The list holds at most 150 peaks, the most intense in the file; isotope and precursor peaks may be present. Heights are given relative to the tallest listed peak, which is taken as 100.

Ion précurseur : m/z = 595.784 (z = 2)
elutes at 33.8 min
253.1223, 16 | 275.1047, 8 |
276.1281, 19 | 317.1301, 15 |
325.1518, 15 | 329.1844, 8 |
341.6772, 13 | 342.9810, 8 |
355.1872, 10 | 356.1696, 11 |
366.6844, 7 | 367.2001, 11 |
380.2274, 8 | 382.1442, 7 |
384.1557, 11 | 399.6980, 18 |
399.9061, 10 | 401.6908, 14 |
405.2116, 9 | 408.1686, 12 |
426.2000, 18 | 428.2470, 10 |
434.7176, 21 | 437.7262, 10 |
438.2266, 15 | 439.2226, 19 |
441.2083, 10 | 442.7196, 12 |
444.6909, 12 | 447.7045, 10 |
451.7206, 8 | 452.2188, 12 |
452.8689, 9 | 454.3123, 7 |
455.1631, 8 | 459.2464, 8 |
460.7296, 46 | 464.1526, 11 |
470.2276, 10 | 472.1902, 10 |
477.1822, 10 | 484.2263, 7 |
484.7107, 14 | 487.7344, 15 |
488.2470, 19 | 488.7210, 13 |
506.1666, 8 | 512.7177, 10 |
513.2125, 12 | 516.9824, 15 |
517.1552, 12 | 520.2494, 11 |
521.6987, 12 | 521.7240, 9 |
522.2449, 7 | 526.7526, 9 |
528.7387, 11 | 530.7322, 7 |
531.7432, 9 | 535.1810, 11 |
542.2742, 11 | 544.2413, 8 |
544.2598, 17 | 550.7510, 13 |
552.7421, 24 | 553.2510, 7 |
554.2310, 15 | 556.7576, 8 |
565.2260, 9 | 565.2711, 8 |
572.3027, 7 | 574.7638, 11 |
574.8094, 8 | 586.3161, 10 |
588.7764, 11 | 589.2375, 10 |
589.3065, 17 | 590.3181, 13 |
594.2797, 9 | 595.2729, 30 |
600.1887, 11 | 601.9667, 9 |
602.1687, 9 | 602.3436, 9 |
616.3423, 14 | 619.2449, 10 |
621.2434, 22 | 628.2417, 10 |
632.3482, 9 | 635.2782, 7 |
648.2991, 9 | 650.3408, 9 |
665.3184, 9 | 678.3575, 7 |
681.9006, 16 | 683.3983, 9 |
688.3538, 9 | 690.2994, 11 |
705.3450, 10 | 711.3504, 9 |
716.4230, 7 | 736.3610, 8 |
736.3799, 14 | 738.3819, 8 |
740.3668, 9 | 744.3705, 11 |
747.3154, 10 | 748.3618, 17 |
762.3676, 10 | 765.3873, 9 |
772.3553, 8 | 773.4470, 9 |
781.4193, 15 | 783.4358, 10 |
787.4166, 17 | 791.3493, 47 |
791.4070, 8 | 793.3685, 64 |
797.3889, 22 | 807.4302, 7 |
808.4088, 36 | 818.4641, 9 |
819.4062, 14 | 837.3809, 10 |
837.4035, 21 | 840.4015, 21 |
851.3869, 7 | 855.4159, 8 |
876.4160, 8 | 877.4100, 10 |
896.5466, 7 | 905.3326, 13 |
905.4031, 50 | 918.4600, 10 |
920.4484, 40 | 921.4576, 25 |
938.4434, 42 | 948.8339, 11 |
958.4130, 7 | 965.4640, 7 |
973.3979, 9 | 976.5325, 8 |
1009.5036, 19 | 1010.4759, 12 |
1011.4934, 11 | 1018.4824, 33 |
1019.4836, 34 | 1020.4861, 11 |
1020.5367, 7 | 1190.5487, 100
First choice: YGYAFPPGYR - 0.90
Calculated monoisotopic mass: 1189.5556 Da; Share of listed intensity explained: 3%; Bond coverage: 3 of 9; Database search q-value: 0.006; Protein: NAD-specific glutamate dehydrogenase GdhZ (gdhZ, A0A0H3C571); Location: 502-511; Neutral mass: 1189.553 Da; Stretches of unproven order: Y1-Y3, P6-R10
Fragment ions: 589.3065 [y5+], 736.3799 [y6+ +F], 807.4302 [y7+ +A], 384.1557 [b3+ +YGY], 1010.4759 [y9-NH3+]

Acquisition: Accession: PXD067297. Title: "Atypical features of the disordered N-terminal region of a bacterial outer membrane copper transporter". The sample was taken from Caulobacter vibrioides NA1000. Sample conditions: strain: NA1000; medium: PYE. Protease used: trypsin. Source instrument: timsTOF Pro.